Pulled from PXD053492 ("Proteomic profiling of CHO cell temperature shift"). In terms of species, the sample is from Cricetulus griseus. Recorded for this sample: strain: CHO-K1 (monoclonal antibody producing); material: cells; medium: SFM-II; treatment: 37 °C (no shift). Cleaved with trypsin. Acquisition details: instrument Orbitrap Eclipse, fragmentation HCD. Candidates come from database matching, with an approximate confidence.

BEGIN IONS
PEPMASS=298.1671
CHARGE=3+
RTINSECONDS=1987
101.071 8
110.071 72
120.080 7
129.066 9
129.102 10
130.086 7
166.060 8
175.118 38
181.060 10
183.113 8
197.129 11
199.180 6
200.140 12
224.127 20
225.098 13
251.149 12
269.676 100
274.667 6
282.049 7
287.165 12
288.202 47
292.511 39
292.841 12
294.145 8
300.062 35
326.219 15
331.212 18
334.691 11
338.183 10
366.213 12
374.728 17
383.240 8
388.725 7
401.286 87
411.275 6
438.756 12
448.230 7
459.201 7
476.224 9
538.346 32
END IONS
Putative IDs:
1. SKEM(ox)ILR (strong, 95%)
Modifications: oxidation on M4
Molecular formula: C37H69N11O12S
Stretches of unproven order: S1-E3
Peak assignments:
* 175.118 = y1
* 288.202 = y2
* 401.286 = y3
* 274.667 = y4^2
* 294.145 = b5-H2O^2